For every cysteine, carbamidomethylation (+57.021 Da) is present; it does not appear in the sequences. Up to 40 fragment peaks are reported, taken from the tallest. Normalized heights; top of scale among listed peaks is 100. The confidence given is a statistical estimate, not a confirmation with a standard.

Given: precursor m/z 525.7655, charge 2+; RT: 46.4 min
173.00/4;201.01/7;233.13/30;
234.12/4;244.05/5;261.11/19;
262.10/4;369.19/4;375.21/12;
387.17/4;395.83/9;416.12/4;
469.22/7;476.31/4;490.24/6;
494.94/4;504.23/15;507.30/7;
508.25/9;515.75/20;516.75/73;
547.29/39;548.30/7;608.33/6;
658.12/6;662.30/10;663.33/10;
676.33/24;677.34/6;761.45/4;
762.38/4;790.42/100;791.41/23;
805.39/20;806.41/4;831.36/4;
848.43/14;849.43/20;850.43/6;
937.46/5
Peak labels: [(490.24, "y4"), (547.29, "y5"), (790.42, "y7"), (395.83, "y7++"), (937.46, "y8"), (469.22, "y8++"), (261.11, "b2"), (504.23, "b4"), (233.13, "a2"), (476.31, "a4"), (848.43, "a8"), (375.21, "b3 or y3"), (676.33, "y6 or b6"), (516.75, "p-H2O++"), (548.30, "y5 iso1"), (791.41, "y7 iso1")]
Interpretation: LFNEGDTVR (secure)
Modified residues: none
Precursor mass error: +2.2 ppm
Intensity explained: 69%
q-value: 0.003
Species: Thermaerobacillus caldiproteolyticus
Neutral mass: 1049.516 Da
Specificity: one end was not made by the enzyme
Residues whose order the peaks leave open: N3-E4, D6-R9

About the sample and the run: Material from Thermaerobacillus caldiproteolyticus was analysed. Recorded for this sample: strain: 1A02591; material: culture supernatant (secretome); medium: casein medium (0.3% casein, 0.2% yeast extract, artificial seawater, pH 7.5); time: 12 h growth at 55°C; extract: TCA/acetone precipitated proteins, trypsin digest; genome: JAEILW000000000. Digestion: trypsin. Peptides were fragmented with CID and the spectra were recorded on LTQ Orbitrap Elite. Fragment m/z values are accurate only to about 0.5.